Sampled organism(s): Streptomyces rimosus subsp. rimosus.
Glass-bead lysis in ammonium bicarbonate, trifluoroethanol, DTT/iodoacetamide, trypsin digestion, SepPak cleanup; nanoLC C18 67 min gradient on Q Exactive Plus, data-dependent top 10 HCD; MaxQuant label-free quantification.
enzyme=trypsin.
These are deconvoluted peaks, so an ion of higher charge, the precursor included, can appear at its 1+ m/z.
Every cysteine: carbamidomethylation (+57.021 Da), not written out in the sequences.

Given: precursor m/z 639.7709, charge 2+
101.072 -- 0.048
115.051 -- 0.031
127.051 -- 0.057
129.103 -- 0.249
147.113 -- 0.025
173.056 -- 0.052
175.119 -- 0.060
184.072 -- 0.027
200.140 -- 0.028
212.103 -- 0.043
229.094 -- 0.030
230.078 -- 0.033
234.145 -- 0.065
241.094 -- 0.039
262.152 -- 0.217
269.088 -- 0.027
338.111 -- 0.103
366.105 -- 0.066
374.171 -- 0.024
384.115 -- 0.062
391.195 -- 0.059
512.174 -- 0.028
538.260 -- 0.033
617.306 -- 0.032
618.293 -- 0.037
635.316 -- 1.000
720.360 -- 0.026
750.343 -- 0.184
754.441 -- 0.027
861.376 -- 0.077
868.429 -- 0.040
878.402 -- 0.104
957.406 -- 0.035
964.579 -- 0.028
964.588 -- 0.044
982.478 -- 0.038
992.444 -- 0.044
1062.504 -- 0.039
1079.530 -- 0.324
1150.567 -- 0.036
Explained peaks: 635.316 is y5 | 262.152 is y2 | 750.343 is y6 | 878.402 is y7 | 861.376 is y7-NH3 | 384.115 is b5-NH3 | 175.119 is y1 | 391.195 is y3 | 173.056 is b2 | 101.072 is Q immonium | 992.444 is y8 | 618.293 is y5-NH3 | 538.260 is y4 | 230.078 is b3 | 617.306 is y5-H2O | 115.051 is GG internal | 229.094 is GGN internal | 512.174 is b6-NH3 | 269.088 is b4-H2O | 374.171 is y3-NH3
Best hit: GDGGNQDPFESR
Assignment confidence: firm, 99%
Other possibilities: -
Backbone bonds with an ion: 10 of 11; Organism: Streptomyces rimosus; Neutral mass: 1277.527 Da; Order not fixed by the main ion series: G1-D2